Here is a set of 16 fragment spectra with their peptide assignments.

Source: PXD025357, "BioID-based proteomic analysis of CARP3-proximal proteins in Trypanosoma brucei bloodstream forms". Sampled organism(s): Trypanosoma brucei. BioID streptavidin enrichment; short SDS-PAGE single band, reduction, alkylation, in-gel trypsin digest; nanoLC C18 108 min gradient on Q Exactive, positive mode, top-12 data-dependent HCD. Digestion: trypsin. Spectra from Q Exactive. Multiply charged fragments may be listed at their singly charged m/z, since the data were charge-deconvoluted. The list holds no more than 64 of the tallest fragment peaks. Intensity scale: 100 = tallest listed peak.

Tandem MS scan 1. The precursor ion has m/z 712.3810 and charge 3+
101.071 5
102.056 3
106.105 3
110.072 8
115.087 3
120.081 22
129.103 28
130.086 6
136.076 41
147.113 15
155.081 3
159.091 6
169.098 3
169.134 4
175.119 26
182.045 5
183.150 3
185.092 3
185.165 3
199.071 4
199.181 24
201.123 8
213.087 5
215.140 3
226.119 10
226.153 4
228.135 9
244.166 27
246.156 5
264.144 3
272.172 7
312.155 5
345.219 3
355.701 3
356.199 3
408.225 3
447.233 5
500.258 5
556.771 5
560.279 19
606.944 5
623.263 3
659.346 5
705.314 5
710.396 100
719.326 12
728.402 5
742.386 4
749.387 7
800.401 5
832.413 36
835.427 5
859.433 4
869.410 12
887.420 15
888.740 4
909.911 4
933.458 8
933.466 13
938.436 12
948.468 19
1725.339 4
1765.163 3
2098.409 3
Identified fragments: 175.119 y1 | 500.258 y4 | 710.396 y6 | 355.701 y6(2+) | 800.401 b7 | 887.420 b8 | 556.771 b10(2+) | 869.410 b8-H2O | 859.433 a8 | 101.071 Imm-Q | 102.056 Imm-E | 110.072 Imm-H | 136.076 Imm-Y
Leading candidate: VYLHTEGSPQISIPLSTHR
Posterior probability: 90%

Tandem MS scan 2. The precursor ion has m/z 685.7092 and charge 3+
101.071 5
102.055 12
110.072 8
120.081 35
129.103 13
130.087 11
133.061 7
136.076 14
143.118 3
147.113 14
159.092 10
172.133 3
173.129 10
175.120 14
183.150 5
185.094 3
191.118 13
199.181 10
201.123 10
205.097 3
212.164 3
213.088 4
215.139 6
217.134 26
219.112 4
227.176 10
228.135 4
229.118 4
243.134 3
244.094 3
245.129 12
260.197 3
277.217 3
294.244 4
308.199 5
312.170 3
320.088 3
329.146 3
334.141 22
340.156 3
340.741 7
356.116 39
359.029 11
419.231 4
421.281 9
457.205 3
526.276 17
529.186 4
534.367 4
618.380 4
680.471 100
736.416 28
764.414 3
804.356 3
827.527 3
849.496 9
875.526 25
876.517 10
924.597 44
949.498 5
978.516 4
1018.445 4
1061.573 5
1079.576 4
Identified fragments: 147.113 y1 | 260.197 y2 | 680.471 y6 | 340.741 y6(2+) | 827.527 y7 | 924.597 y8 | 219.112 b2 | 334.141 b3 | 804.356 b7 | 1018.445 b9 | 129.103 y1-H2O | 130.087 y1-NH3 | 191.118 a2 | 308.199 int(PPL) | 329.146 int(NVD) | 421.281 int(PPLI) | 457.205 int(DQNV) | 534.367 int(PPLIL) | 101.071 Imm-Q | 120.081 Imm-F
Leading candidate: AFDIDQNVDIPFPPLILK
Posterior probability: 99%

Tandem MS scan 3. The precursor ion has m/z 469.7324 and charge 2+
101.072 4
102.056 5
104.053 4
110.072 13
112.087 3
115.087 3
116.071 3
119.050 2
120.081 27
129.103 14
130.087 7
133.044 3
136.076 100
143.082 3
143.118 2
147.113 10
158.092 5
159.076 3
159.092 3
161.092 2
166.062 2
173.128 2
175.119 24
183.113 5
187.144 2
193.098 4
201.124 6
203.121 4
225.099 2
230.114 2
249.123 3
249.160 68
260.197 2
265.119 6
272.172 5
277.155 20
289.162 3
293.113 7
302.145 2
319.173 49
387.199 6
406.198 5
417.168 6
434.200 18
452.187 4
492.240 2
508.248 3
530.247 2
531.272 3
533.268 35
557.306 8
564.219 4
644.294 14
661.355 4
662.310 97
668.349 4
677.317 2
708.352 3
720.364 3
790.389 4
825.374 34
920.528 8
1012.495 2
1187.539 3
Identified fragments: 175.119 y1 | 319.173 y3 | 434.200 y4 | 533.268 y5 | 662.310 y6 | 825.374 y7 | 277.155 b2 | 406.198 b3 | 677.317 b6 | 158.092 y1-NH3 | 302.145 y3-NH3 | 644.294 y6-H2O | 249.160 a2 | 265.119 int(YE-CO) | 293.113 int(YE) | 102.056 Imm-E | 112.087 Imm-R-NH3 | 136.076 Imm-Y
Leading candidate: LYEVDGSR
Posterior probability: 99%

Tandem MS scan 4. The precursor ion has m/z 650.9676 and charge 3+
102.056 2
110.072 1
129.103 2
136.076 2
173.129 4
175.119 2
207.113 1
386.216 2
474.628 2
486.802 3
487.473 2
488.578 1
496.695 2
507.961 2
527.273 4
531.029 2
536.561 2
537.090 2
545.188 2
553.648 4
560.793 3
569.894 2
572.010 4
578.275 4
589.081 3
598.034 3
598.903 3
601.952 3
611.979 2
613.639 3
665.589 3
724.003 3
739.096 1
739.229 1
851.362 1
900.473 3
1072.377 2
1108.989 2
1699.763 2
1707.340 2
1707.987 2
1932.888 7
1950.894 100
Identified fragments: 175.119 y1 | 386.216 y6(2+) | 900.473 y7 | 851.362 b7 | 1699.763 y14-NH3 | 207.113 a2 | 1950.894 p | 102.056 Imm-E | 136.076 Imm-Y
Leading candidate: AYSRDEEAEEQNTRPR
Posterior probability: 90%

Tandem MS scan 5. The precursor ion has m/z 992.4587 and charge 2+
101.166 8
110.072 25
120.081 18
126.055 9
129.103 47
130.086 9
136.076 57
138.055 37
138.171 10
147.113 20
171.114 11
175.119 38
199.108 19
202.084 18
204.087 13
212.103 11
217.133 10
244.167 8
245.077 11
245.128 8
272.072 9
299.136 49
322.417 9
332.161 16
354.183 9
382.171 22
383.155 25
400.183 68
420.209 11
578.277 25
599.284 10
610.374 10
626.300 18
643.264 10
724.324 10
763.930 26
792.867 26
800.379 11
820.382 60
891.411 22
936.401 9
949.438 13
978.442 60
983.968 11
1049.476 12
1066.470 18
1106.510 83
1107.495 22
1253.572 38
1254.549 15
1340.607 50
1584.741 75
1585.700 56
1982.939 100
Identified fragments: 147.113 y1 | 420.209 y4 | 578.277 y6 | 820.382 y9 | 891.411 y10 | 978.442 y11 | 1049.476 y12 | 1106.510 y13 | 1253.572 y14 | 1340.607 y15 | 1584.741 y17 | 792.867 y17(2+) | 199.108 b2 | 400.183 b4 | 129.103 y1-H2O | 130.086 y1-NH3 | 382.171 b4-H2O | 383.155 b4-NH3 | 626.300 b6-H2O | 171.114 a2 | 202.084 int(SN) | 212.103 int(NP) | 217.133 int(PF-CO) | 245.128 int(PF) | 299.136 int(PSN) | 332.161 int(PFS) | 120.081 Imm-F
Leading candidate: TPSNPFSFGASAGNASASGEK
Posterior probability: 99%

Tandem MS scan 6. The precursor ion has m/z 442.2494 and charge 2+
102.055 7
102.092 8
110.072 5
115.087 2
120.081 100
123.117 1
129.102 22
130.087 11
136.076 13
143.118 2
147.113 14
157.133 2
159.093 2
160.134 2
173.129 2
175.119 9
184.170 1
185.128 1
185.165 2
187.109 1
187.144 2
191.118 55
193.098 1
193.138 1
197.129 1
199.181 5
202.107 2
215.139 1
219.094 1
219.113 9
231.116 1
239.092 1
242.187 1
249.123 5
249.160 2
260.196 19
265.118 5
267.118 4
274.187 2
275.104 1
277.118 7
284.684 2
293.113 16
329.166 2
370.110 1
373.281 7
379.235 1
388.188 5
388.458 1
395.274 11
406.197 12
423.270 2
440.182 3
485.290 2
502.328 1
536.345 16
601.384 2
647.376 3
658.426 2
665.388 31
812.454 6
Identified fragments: 147.113 y1 | 260.196 y2 | 373.281 y3 | 536.345 y4 | 665.388 y5 | 812.454 y6 | 219.113 b2 | 129.102 y1-H2O | 130.087 y1-NH3 | 242.187 y2-H2O | 647.376 y5-H2O | 191.118 a2 | 249.123 int(FE-CO) | 265.118 int(EY-CO) | 275.104 int(EY-H2O) | 277.118 int(FE) | 293.113 int(EY) | 388.188 int(EYL-H2O) | 406.197 int(EYL) | 440.182 int(FEY) | 102.055 Imm-E | 120.081 Imm-F | 136.076 Imm-Y
Leading candidate: AFEYLLK
Posterior probability: 99%

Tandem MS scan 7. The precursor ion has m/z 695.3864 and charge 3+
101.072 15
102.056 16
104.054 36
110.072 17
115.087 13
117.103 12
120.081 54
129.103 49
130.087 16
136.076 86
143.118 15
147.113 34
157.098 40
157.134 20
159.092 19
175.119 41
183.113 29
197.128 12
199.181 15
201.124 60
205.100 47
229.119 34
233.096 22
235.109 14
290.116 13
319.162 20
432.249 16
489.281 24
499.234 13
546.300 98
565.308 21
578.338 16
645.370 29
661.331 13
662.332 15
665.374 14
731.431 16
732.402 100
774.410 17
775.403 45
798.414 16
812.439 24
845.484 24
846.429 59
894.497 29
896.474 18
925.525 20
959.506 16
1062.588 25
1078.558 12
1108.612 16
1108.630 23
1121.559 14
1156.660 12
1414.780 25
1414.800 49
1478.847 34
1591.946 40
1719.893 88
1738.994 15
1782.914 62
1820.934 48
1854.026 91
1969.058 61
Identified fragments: 175.119 y1 | 489.281 y5 | 546.300 y6 | 645.370 y7 | 732.402 y8 | 845.484 y9 | 731.431 b7 | 894.497 b8 | 1108.630 b10 | 959.506 y10-NH3 | 104.054 Imm-M | 136.076 Imm-Y
Leading candidate: KSSTLTLYITMISVGSAVGR
Posterior probability: 90%

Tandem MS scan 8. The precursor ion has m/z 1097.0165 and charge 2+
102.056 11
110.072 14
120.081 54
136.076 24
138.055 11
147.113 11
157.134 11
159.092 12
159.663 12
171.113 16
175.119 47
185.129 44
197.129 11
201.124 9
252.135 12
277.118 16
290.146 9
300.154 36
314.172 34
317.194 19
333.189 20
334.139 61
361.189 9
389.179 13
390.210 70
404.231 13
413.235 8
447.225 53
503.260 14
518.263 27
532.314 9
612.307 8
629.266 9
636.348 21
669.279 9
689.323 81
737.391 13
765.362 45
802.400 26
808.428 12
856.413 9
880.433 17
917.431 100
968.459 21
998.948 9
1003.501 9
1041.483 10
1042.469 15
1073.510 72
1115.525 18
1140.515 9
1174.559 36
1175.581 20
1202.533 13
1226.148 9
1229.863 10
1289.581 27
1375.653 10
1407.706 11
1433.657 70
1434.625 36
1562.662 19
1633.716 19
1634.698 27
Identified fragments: 175.119 y1 | 333.189 y3 | 390.210 y4 | 636.348 y6 | 737.391 y7 | 808.428 y8 | 968.459 y9 | 1115.525 y10 | 1289.581 y12 | 1433.657 y14 | 1562.662 y15 | 1633.716 y16 | 171.113 b2 | 300.154 b3 | 447.225 b4 | 314.172 int(LAE) | 334.139 int(GEF) | 361.189 int(FVGG) | 102.056 Imm-E | 120.081 Imm-F
Leading candidate: IGEFLAEGSSSFC[+57.0215]ATFVGGTR
Posterior probability: 99%

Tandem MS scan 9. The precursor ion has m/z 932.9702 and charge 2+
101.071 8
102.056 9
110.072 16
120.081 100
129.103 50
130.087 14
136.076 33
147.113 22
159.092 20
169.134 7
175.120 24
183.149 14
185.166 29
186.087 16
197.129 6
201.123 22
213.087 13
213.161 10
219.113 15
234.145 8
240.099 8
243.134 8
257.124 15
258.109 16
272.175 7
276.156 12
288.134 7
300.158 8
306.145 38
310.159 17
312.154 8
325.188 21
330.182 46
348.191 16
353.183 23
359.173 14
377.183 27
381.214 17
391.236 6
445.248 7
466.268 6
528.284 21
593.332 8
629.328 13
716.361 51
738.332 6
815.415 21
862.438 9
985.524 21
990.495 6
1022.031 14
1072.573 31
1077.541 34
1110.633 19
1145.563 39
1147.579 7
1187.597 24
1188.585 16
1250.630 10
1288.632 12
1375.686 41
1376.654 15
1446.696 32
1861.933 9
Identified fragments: 147.113 y1 | 234.145 y2 | 381.214 y3 | 528.284 y4 | 629.328 y5 | 716.361 y6 | 815.415 y7 | 985.524 y9 | 1072.573 y10 | 1187.597 y11 | 1288.632 y12 | 1375.686 y13 | 1446.696 y14 | 201.123 b2 | 348.191 b3 | 129.103 y1-H2O | 130.087 y1-NH3 | 330.182 b3-H2O | 185.166 int(LV-CO) | 213.161 int(LV) | 219.113 int(FA) | 288.134 int(SFA-H2O) | 306.145 int(SFA) | 377.183 int(SFAA) | 120.081 Imm-F
Leading candidate: LSFAASTDSGLVSTFFSK
Posterior probability: 99%

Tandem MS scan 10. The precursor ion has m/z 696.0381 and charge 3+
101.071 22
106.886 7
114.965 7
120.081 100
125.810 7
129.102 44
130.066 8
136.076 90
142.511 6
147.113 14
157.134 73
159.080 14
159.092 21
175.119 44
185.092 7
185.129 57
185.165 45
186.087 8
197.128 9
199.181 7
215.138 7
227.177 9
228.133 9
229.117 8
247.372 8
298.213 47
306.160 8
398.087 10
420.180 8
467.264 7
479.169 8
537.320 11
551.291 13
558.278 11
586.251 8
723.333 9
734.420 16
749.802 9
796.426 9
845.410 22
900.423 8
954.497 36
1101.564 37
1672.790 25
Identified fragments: 175.119 y1 | 954.497 y8 | 1101.564 y9 | 551.291 y9(2+) | 845.410 y14(2+) | 185.129 b2 | 298.213 b3 | 1672.790 y14-NH3 | 157.134 a2 | 197.128 int(IT-H2O) | 199.181 int(IL-CO) | 215.138 int(IT) | 227.177 int(IL) | 228.133 int(VQ) | 101.071 Imm-Q | 120.081 Imm-F
Leading candidate: AILVQMESLFGHLEEITR
Posterior probability: 90%

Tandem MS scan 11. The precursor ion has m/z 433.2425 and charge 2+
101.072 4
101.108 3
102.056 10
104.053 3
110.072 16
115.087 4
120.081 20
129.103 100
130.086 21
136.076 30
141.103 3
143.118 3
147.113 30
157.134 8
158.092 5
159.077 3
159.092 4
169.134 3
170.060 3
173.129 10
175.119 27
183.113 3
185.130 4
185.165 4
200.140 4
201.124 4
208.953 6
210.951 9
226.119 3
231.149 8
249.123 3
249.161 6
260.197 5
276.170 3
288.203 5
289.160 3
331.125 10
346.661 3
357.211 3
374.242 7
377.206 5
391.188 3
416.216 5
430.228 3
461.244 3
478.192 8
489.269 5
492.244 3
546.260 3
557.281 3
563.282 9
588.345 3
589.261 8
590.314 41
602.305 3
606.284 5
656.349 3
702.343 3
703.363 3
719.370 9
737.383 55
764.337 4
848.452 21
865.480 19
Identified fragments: 147.113 y1 | 260.197 y2 | 374.242 y3 | 489.269 y4 | 590.314 y5 | 737.383 y6 | 276.170 b2 | 492.244 b4 | 606.284 b5 | 719.370 b6 | 129.103 y1-H2O | 130.086 y1-NH3 | 357.211 y3-NH3 | 589.261 b5-NH3 | 702.343 b6-NH3 | 101.108 a1 | 865.480 p | 331.125 int(TDN) | 478.192 int(FTDN) | 120.081 Imm-F
Leading candidate: KFTDNIK
Posterior probability: 99%

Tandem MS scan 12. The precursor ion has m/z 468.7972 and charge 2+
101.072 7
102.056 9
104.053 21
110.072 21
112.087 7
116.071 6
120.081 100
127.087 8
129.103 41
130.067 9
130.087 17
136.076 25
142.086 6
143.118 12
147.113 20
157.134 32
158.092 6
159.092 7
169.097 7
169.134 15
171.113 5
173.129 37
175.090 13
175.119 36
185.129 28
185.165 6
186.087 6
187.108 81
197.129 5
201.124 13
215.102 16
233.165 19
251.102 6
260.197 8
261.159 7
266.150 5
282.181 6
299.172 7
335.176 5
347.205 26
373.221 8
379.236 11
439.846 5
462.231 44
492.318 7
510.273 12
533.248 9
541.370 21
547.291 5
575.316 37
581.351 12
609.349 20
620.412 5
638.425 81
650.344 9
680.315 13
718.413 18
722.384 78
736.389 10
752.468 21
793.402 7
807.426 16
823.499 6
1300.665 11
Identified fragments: 147.113 y1 | 260.197 y2 | 541.370 y5 | 638.425 y6 | 752.468 y7 | 823.499 y8 | 185.129 b2 | 299.172 b3 | 129.103 y1-H2O | 130.087 y1-NH3 | 547.291 b6-NH3 | 157.134 a2 | 266.150 int(PPA) | 282.181 int(PAL) | 379.236 int(PPAL) | 492.318 int(PPALI)
Leading candidate: LANPPALIK
Posterior probability: 99%

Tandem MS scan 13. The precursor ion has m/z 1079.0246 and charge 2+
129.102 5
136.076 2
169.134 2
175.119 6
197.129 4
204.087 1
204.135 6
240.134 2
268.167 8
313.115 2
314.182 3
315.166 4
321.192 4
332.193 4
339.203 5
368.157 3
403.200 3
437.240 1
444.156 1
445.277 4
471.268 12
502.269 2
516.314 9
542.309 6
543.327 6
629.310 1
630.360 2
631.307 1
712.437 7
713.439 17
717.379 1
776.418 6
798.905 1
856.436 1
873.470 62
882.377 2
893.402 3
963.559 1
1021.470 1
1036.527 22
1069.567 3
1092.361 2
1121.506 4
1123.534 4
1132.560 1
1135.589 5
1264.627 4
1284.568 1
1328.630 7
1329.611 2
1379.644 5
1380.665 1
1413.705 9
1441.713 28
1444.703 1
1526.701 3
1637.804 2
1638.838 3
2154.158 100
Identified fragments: 175.119 y1 | 471.268 y4 | 542.309 y5 | 776.418 y7 | 873.470 y8 | 1036.527 y9 | 1135.589 y10 | 1264.627 y11 | 1379.644 y12 | 240.134 b2 | 339.203 b3 | 502.269 b4 | 631.307 b5 | 893.402 b7 | 1121.506 b9 | 1284.568 b10 | 856.436 y8-NH3 | 321.192 b3-H2O | 136.076 Imm-Y
Leading candidate: [-17.0265]-QKVYEFDEVYPPHAPQAR
Posterior probability: 99%

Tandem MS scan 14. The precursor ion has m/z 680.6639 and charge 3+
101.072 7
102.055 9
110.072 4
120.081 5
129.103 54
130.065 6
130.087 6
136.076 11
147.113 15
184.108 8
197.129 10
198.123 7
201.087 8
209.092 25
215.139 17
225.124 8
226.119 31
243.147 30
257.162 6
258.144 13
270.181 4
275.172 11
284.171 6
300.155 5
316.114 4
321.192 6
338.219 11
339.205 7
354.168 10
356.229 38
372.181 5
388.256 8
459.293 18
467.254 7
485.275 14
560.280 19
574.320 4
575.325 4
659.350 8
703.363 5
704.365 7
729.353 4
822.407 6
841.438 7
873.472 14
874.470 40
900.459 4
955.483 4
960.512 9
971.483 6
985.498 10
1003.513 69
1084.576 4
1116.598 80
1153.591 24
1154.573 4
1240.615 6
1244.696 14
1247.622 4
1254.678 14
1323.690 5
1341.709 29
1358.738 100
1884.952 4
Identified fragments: 147.113 y1 | 284.171 y2 | 841.438 y7 | 955.483 y8 | 1153.591 y10 | 1240.615 y11 | 372.181 b3 | 129.103 y1-H2O | 130.087 y1-NH3 | 225.124 b2-H2O | 354.168 b3-H2O | 467.254 b4-H2O | 102.055 a1 | 215.139 a2 | 110.072 Imm-H
Leading candidate: ELELAEDSPTNTEVEVHK
Posterior probability: 90%

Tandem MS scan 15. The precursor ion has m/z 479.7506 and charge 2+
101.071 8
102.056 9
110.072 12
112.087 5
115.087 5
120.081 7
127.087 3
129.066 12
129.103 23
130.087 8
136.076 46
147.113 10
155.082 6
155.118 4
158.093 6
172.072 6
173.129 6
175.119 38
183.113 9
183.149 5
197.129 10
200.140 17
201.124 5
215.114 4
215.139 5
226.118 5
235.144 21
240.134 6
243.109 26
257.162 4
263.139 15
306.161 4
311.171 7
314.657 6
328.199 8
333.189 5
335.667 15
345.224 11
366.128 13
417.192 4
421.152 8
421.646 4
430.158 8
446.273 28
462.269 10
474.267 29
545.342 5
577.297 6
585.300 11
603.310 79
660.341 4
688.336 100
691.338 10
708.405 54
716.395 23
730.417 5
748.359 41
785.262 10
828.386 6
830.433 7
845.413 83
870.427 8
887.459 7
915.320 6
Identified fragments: 175.119 y1 | 345.224 y3 | 474.267 y4 | 603.310 y5 | 716.395 y6 | 830.433 y7 | 887.459 y8 | 129.066 b2 | 243.109 b3 | 158.093 y1-NH3 | 257.162 y2-NH3 | 328.199 y3-NH3 | 585.300 y5-H2O | 870.427 y8-NH3 | 101.071 a2 | 215.114 a3 | 102.056 Imm-E | 112.087 Imm-R-NH3
Leading candidate: AGNIEEAVR
Posterior probability: 99%

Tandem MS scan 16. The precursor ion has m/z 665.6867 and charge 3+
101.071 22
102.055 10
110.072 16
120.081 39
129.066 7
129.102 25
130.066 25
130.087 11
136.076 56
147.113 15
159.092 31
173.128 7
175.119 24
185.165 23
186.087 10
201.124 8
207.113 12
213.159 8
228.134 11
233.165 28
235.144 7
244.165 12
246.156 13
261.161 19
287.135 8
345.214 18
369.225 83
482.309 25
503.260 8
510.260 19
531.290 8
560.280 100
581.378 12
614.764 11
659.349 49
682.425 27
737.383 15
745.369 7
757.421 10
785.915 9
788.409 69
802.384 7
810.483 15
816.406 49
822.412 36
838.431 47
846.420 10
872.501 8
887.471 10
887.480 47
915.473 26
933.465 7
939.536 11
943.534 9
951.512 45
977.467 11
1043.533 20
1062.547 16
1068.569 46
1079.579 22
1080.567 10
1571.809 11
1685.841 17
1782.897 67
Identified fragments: 147.113 y1 | 510.260 y4 | 737.383 y6 | 838.431 y7 | 951.512 y8 | 1079.579 y9 | 816.406 b6 | 915.473 b7 | 1043.533 b8 | 1571.809 b13 | 129.102 y1-H2O | 130.087 y1-NH3 | 130.066 y2-NH3(2+) | 1062.547 y9-NH3 | 531.290 y9-H2O(2+) | 846.420 y14-H2O(2+) | 788.409 a6 | 887.480 a7 | 659.349 p-H2O(3+) | 101.071 Imm-Q | 102.055 Imm-E | 120.081 Imm-F
Leading candidate: RKEEC[+57.0215]LVQITNISFEK via the M+1 peak
Posterior probability: 90%